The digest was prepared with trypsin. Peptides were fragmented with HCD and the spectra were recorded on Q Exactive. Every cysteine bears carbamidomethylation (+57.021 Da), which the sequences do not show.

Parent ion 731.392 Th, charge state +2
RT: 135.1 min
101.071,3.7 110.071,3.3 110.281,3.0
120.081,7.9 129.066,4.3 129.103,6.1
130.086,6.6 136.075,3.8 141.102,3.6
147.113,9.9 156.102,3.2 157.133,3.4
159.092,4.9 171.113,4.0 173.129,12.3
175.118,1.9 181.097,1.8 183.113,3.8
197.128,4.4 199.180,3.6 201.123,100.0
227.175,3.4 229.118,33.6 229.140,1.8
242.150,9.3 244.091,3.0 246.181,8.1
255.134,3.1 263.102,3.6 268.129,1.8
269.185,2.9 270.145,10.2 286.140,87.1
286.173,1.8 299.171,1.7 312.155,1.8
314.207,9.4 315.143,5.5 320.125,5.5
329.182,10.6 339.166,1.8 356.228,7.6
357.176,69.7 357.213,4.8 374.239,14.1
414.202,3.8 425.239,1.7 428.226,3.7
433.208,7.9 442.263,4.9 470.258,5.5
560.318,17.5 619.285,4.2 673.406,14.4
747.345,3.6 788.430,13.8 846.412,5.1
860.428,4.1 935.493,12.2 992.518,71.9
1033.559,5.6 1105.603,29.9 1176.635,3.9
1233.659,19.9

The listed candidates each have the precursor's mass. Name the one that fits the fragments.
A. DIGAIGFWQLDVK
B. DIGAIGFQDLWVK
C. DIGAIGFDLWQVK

Final answer: C, DIGAIGFDLWQVK. The counts of b and y ions that match are 13 for A, 12 for B and 15 for C.

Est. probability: 99%
Ion assignments:
- y1 +K, 147.113
- y2 +V, 246.181
- y3 +Q, 374.239
- y4 +W, 560.318
- y5 +L, 673.406
- y6 +D, 788.430
- y7 +F, 935.493
- y8 +G, 992.518
- y9 +I, 1105.603
- y10 +A, 1176.635
- y11 +G, 1233.659
- b2 +DI, 229.118
- b3 +G, 286.140
- b4 +A, 357.176
- b5 +I, 470.258
- y1-H2O, 129.103
- y1-NH3, 130.086
- y3-H2O, 356.228
- y3-NH3, 357.213
- b3-H2O, 268.129
- b4-H2O, 339.166
- a2, 201.123
- a4, 329.182
- a5, 442.263
- int. GA, 129.066
- int. IG, 171.113
- int. IGA, 242.150
- int. FD, 263.102
- int. GAIG, 299.171
- int. WQ, 315.143
- int. GFD, 320.125
- int. LWQ, 428.226
- int. IGFD, 433.208
- imm Q, 101.071
- imm F, 120.081
- imm W, 159.092